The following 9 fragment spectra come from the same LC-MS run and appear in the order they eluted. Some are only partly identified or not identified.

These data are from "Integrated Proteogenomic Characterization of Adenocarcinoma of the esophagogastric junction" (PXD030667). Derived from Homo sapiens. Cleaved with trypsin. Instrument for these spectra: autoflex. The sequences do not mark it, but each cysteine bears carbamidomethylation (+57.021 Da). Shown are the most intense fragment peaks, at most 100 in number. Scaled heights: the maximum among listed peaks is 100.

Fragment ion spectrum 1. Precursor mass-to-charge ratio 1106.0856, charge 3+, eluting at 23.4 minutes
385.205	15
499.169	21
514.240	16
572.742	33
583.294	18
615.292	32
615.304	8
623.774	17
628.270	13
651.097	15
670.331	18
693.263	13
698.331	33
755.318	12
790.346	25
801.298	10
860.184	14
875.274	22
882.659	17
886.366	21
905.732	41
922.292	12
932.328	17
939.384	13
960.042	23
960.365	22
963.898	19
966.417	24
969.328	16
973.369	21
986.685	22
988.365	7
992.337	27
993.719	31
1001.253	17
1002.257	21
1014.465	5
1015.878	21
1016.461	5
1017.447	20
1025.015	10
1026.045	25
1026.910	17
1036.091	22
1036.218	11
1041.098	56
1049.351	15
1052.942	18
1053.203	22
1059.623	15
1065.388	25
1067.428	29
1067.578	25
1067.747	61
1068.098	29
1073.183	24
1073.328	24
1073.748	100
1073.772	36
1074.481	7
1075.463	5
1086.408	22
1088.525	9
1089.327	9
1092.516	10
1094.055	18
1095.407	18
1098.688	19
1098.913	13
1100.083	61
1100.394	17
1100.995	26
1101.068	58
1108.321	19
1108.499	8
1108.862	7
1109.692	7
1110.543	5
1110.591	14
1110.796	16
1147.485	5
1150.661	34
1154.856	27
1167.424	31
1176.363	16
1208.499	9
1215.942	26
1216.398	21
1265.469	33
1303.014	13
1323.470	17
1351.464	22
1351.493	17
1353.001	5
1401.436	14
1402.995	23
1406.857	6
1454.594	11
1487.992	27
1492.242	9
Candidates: {"ELVGDTGSQEGDHEPS[Phospho]GS[Phospho]ETEEDTSSSPHR": "speculative, 15%", "ELVGDTGSQEGDHEPSGS[Phospho]ETEEDT[Phospho]SSSPHR": "speculative, 15%", "ELVGDTGSQEGDHEPS[Phospho]GSETEEDT[Phospho]SSSPHR": "speculative, 10%", "ELVGDTGSQEGDHEPSGSET[Phospho]EEDT[Phospho]SSSPHR": "speculative, 10%"}
The peaks do not settle the modification site.
Fragment annotation under the best match: 583.294 is y5, 670.331 is y6, 572.742 is y10++, 1351.493 is y24++, 615.304 is b6, 1016.461 is b10, 1454.594 is b14, 1215.942 is b22++, 1015.878 is y18-H3PO4++, 1353.001 is y25-H3PO4++, 1100.083 is prec-H2O+++

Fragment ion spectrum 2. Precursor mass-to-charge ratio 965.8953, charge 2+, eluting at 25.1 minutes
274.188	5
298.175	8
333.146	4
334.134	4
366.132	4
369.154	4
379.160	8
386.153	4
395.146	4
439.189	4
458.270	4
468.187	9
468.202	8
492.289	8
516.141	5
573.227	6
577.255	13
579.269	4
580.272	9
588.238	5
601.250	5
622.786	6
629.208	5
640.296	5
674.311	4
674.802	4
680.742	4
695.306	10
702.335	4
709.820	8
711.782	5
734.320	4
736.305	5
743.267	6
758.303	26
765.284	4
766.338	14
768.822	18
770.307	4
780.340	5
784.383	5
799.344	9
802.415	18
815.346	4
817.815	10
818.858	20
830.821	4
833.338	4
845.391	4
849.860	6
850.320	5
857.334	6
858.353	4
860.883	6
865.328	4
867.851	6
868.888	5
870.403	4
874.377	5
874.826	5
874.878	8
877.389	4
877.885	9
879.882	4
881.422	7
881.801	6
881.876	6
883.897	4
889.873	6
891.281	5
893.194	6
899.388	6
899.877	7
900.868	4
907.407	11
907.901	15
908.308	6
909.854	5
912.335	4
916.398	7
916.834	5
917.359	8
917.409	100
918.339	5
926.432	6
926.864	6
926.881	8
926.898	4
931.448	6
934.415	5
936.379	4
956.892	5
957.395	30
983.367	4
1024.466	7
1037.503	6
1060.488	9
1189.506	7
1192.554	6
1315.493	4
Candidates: {"EANNGSS[Phospho]PAGSLADAM[Oxidation]SQK": "fair, 80%", "EANNGSSPAGS[Phospho]LADAM[Oxidation]SQK": "speculative, 5%"}
The peaks do not settle the modification site.
Fragment annotation under the best match: 580.272 is y5, 695.306 is y6, 766.338 is y7, 573.227 is b6, 908.308 is b9, 702.335 is y7-CH4SO, 674.311 is y14-H3PO4++, 857.334 is y17-NH3++, 468.187 is b5-H2O, 891.281 is b9-NH3, 956.892 is prec-H2O++, 957.395 is prec-NH3++

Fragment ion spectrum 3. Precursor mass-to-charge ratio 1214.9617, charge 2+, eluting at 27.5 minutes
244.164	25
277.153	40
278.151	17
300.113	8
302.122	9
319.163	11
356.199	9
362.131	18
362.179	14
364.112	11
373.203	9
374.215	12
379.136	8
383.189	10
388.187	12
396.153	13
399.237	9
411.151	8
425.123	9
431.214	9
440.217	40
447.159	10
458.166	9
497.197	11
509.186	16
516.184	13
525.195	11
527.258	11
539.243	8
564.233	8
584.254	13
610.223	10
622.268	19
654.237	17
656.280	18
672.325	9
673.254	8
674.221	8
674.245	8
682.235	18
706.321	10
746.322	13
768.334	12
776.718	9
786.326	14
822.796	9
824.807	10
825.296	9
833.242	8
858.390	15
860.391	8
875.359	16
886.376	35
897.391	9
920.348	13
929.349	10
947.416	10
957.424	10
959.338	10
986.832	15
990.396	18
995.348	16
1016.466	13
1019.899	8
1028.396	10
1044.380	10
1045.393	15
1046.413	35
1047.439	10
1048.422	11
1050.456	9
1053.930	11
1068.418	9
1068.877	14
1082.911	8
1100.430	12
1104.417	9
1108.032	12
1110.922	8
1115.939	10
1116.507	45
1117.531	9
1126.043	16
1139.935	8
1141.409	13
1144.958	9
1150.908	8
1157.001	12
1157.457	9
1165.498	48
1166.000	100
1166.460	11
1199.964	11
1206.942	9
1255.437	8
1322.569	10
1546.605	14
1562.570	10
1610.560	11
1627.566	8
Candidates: {"IYYSEETSS[Phospho]DQGNEDEEEPK": "tentative, 55%", "IYYSEETS[Phospho]SDQGNEDEEEPK": "speculative, 35%", "IYYSEET[Phospho]SSDQGNEDEEEPK": "speculative, 5%"}
The peaks do not settle the modification site.
Fragment annotation under the best match: 244.164 is y2, 373.203 is y3, 746.322 is y6, 875.359 is y7, 1046.413 is y9, 822.796 is y14++, 995.348 is y17++, 277.153 is b2, 440.217 is b3, 527.258 is b4, 656.280 is b5, 886.376 is b7, 1255.437 is b10, 1028.396 is y9-H2O, 1546.605 is y14-H3PO4, 1627.566 is y14-NH3, 986.832 is y17-NH3++, 1157.457 is b10-H3PO4, 509.186 is internal YSEE

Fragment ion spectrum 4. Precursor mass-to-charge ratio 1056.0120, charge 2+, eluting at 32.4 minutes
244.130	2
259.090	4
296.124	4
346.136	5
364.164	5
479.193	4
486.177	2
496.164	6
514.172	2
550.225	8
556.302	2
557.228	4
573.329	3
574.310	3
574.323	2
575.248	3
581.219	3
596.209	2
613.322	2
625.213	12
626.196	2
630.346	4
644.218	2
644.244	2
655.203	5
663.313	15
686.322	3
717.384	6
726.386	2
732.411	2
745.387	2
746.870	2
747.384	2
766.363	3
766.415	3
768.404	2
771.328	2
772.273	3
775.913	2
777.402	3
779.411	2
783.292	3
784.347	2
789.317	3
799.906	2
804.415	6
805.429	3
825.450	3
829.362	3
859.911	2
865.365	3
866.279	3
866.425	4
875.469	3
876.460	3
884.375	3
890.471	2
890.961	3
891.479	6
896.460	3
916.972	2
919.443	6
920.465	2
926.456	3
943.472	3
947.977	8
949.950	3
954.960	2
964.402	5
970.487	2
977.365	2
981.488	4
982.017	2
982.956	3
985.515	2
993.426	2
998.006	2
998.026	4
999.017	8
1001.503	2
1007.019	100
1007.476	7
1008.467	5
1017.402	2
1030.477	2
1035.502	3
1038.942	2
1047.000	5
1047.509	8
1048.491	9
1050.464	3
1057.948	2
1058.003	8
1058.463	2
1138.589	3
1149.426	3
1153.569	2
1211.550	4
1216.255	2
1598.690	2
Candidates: {"TDS[Phospho]RDKPLKDVIIADCGK": "tentative, 55%", "T[Phospho]DSRDKPLKDVIIADCGK": "tentative, 45%"}
The peaks do not settle the modification site.
Fragment annotation under the best match: 364.164 is y3, 479.193 is y4, 550.225 is y5, 663.313 is y6, 875.469 is y8, 947.977 is y16++, 655.203 is b5, 783.292 is b6, 993.426 is b8, 982.956 is b17++, 557.228 is b5-H3PO4, 1138.589 is b10-H3PO4, 732.411 is b13-H3PO4++, 825.450 is b15-H3PO4++, 1007.019 is prec-H3PO4++, 1047.000 is prec-H2O++, 1047.509 is prec-NH3++

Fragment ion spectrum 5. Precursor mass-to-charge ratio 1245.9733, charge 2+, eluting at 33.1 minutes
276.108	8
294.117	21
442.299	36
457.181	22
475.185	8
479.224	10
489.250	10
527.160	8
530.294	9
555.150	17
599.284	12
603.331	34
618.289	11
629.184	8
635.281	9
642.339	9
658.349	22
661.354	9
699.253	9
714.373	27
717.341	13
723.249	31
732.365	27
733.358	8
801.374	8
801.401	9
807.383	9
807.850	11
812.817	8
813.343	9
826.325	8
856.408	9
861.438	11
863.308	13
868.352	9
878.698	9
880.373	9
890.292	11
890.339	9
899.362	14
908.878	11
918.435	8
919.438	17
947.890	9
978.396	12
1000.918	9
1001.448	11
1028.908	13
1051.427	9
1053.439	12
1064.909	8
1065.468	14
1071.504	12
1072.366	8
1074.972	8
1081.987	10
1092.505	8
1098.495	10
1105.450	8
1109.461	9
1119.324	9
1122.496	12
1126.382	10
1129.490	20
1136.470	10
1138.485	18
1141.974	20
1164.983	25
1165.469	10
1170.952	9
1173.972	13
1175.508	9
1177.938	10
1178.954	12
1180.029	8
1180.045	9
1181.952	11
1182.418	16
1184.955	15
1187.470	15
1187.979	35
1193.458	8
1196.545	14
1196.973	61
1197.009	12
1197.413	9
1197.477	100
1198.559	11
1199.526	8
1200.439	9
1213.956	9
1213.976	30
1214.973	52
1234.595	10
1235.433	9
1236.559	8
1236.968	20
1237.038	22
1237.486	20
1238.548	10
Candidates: {"HSS[Phospho]YPAGTEDDEGM[Oxidation]GEEPSPFR": "tentative, 50%", "HS[Phospho]SYPAGTEDDEGM[Oxidation]GEEPSPFR": "speculative, 30%"}
The peaks do not settle the modification site.
Fragment annotation under the best match: 603.331 is y5, 732.365 is y6, 918.435 is y8, 1065.468 is y9, 1122.496 is y10, 555.150 is b4, 723.249 is b6, 489.250 is y4-NH3, 1105.450 is y10-NH3, 294.117 is b3-H3PO4, 457.181 is b4-H3PO4, 863.308 is b8-H2O, 1196.973 is prec-H3PO4++, 1213.976 is prec-CH4SO++, 1236.968 is prec-H2O++, 1197.477 is prec-H3PO4++ iso1

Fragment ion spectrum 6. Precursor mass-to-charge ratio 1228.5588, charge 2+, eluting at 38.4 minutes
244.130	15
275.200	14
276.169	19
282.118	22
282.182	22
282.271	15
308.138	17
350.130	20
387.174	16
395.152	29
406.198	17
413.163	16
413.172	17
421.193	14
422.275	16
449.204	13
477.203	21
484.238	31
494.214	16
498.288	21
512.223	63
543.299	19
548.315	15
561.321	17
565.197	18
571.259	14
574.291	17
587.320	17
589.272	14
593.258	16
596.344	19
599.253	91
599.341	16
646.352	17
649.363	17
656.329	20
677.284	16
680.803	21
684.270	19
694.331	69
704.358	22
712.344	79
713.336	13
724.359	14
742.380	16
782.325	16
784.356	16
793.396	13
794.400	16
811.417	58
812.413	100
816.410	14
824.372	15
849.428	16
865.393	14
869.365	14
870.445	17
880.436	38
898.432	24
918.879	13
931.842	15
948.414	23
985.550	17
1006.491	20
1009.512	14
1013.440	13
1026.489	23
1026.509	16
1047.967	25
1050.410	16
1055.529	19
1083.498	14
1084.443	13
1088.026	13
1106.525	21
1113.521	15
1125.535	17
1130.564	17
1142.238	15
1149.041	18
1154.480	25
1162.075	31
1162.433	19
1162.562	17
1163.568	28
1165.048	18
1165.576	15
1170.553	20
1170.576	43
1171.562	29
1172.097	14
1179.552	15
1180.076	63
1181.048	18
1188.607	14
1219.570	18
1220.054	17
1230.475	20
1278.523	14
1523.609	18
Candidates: {"HGSMVSLVSGASGYS[Phospho]ATSTSSFKK": "speculative, 30%", "HGSMVSLVSGASGYSATSTSS[Phospho]FKK": "speculative, 20%", "HGSMVSLVSGASGYSATS[Phospho]TSSFKK": "speculative, 15%", "HGSMVSLVSGASGYSATST[Phospho]SSFKK": "speculative, 15%"}
The peaks do not settle the modification site.
Fragment annotation under the best match: 422.275 is y3, 596.344 is y5, 1088.026 is y21++, 282.118 is b3, 413.163 is b4, 512.223 is b5, 599.253 is b6, 712.344 is b7, 811.417 is b8, 898.432 is b9, 1026.509 is b11, 1113.521 is b12, 1170.553 is b13, 1188.607 is y11-H3PO4, 395.152 is b4-H2O, 494.214 is b5-H2O, 694.331 is b7-H2O, 793.396 is b8-H2O, 880.436 is b9-H2O, 1106.525 is b23-H3PO4++, 870.445 is a9, 1179.552 is prec-H3PO4++, 1219.570 is prec-H2O++, 1220.054 is prec-NH3++, 244.130 is internal VSG

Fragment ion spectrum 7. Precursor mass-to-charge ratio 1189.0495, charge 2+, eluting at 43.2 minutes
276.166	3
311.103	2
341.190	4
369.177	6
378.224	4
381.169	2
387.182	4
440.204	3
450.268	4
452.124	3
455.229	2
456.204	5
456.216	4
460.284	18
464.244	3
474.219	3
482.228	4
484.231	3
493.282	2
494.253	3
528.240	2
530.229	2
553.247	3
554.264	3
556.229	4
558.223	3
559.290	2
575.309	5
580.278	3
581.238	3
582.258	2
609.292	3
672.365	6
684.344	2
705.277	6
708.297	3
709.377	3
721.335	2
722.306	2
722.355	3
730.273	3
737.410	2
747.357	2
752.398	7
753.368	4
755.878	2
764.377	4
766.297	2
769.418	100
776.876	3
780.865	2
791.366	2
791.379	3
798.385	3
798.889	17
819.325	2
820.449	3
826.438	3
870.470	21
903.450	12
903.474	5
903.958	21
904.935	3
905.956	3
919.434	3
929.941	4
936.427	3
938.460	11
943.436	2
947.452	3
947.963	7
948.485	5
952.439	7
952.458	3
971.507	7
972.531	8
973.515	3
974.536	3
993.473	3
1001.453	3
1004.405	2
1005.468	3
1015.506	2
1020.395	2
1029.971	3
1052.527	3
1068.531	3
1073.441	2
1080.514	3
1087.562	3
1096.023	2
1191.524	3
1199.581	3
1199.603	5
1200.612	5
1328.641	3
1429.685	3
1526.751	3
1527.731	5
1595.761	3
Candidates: {"DVATSPIS[Phospho]PTENNTTPPDALTR": "firm, 99%"}
Calculated monoisotopic mass: 2376.0846 Da
Error: -0.1 ppm
Matched intensity: 52%
Fragment annotation: 276.166 is y2, 460.284 is y4, 575.309 is y5, 672.365 is y6, 769.418 is y7, 870.470 is y8, 971.507 is y9, 1199.603 is y11, 1328.641 is y12, 1429.685 is y13, 1526.751 is y14, 952.439 is y17++, 387.182 is b4, 474.219 is b5, 684.344 is b7, 752.398 is y7-NH3, 1068.531 is y10-NH3, 1595.761 is y15-H3PO4, 798.385 is y15-H3PO4++, 903.450 is y17-H3PO4++, 943.436 is y17-H2O++, 369.177 is b4-H2O, 456.204 is b5-H2O, 753.368 is b8-H3PO4, 1080.514 is b11-H3PO4, 903.958 is y17-H3PO4++ iso1, 1200.612 is y11 iso1

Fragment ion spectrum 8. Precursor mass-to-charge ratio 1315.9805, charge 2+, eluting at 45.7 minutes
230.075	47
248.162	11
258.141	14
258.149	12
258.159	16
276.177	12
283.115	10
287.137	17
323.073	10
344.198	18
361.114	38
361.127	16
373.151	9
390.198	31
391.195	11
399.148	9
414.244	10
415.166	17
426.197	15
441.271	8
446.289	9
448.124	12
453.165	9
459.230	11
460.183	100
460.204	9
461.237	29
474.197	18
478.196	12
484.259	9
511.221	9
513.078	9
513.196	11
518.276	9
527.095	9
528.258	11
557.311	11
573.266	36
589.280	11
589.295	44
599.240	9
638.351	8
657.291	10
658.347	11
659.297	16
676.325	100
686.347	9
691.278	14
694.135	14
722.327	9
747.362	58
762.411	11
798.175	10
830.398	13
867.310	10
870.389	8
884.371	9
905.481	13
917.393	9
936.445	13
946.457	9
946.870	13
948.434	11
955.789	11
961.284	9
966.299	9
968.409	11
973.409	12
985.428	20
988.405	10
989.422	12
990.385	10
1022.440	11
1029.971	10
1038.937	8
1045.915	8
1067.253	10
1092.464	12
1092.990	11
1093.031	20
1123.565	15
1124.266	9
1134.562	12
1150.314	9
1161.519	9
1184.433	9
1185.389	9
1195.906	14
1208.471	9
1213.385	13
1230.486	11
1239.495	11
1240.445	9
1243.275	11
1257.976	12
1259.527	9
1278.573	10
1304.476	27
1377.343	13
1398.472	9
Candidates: {"DNMVLIDS[Phospho]DDES[Phospho]DSGMASQADQK": "fair, 70%", "DNMVLIDS[Phospho]DDESDS[Phospho]GMASQADQK": "speculative, 25%"}
The peaks do not settle the modification site.
Fragment annotation under the best match: 390.198 is y3, 461.237 is y4, 589.295 is y5, 676.325 is y6, 747.362 is y7, 1022.440 is y10, 1304.476 is y12, 230.075 is b2, 361.114 is b3, 460.183 is b4, 573.266 is b5, 686.347 is b6, 258.141 is y2-NH3, 659.297 is y6-NH3, 917.393 is y9-H2O, 870.389 is b8-H3PO4, 985.428 is b9-H3PO4, 344.198 is internal MVL, 441.271 is internal VLID

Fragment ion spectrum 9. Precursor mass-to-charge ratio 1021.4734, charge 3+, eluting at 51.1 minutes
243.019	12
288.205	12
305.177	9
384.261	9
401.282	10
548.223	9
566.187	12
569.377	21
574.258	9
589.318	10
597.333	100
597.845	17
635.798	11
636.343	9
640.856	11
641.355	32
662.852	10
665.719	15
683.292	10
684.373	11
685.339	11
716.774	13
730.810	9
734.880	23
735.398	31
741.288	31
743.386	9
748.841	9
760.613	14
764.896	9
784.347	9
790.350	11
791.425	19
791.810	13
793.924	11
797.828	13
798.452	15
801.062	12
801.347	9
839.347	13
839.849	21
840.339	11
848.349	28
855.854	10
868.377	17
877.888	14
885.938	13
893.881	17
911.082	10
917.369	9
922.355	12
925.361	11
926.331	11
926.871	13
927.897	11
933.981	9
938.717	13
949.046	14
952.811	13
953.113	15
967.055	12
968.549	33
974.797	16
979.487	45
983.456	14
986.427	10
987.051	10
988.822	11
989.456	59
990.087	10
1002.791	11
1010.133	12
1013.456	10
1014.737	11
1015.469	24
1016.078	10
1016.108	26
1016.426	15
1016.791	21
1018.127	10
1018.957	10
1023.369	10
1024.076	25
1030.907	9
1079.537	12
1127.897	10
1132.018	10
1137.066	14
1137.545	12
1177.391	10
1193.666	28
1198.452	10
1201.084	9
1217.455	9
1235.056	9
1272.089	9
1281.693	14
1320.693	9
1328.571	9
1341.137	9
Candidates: {"[Gln->pyro-Glu]-QPPGTQQSHSS[Phospho]PGEITSSPQGLDNPALLR": "tentative, 50%", "[Gln->pyro-Glu]-QPPGTQQSHS[Phospho]SPGEITSSPQGLDNPALLR": "speculative, 30%", "[Gln->pyro-Glu]-QPPGTQQS[Phospho]HSSPGEITSSPQGLDNPALLR": "speculative, 5%"}
The peaks do not settle the modification site.
Fragment annotation under the best match: 288.205 is y2, 401.282 is y3, 569.377 is y5, 798.452 is y7, 968.549 is y9, 1193.666 is y11, 597.333 is y11++, 640.856 is y12++, 684.373 is y13++, 734.880 is y14++, 791.425 is y15++, 1198.452 is b11, 741.288 is b14++, 797.828 is b15++, 848.349 is b16++, 384.261 is y3-NH3, 1079.537 is y21-H3PO4++, 574.258 is b6-H2O, 790.350 is b8-NH3, 1013.456 is b10-H2O, 748.841 is b15-H3PO4++, 839.347 is b16-H2O++, 839.849 is b16-NH3++, 926.871 is b18-NH3++, 988.822 is prec-H3PO4+++, 1015.469 is prec-H2O+++